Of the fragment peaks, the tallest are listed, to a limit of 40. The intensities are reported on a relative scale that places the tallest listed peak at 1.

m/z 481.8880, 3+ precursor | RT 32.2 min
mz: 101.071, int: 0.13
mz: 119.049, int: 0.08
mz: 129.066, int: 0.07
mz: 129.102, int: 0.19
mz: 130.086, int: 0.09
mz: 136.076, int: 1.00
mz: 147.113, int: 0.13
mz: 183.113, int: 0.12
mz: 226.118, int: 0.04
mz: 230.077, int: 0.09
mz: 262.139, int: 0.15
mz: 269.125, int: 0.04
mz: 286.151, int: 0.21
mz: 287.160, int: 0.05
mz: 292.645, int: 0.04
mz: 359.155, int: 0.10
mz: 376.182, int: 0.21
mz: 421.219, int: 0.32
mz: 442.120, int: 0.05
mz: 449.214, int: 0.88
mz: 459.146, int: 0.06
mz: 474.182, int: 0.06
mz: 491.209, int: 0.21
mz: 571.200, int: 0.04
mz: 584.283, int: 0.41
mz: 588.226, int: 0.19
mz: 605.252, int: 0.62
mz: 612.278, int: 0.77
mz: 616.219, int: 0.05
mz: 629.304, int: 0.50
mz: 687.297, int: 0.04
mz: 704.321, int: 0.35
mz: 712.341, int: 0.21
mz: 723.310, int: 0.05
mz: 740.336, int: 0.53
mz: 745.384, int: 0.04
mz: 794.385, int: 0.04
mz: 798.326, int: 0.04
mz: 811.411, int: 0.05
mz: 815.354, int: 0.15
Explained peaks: 147.113 = y1 +K, 262.139 = y2 +D, 376.182 = y3 +N, 491.209 = y4 +D, 605.252 = y5 +N, 704.321 = y6 +V, 286.151 = b2 +RE, 449.214 = b3 +Y, 612.278 = b4 +Y, 740.336 = b5 +Q, 129.102 = y1-H2O, 130.086 = y1-NH3, 359.155 = y3-NH3, 474.182 = y4-NH3, 588.226 = y5-NH3, 687.297 = y6-NH3, 815.354 = y7-NH3, 269.125 = b2-NH3, 723.310 = b5-NH3, 421.219 = a3, 584.283 = a4, 712.341 = a5, 230.077 = ND internal, 459.146 = NDND internal, 101.071 = imm(Q), 136.076 = imm(Y)
Peptide: REYYQVNDNDK
Confidence in the match: high, 99%
PTMs: none; Chemical formula: C61H90N18O23; Intensity explained: 86%; Backbone bonds with an ion: 9 of 10; Source protein: Peptidase, M16 family (PBR_0432, D8DUF2); Location: 254-264; Measured neutral mass: 1442.642 Da; Residues whose order the peaks leave open: R1-E2

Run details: This sample is of Segatella baroniae B14 origin. Sample conditions: strain: B14; material: cells; medium: M2-B. For digestion, trypsin was used. Tandem mass spectra were obtained on Q Exactive HF by means of HCD fragmentation.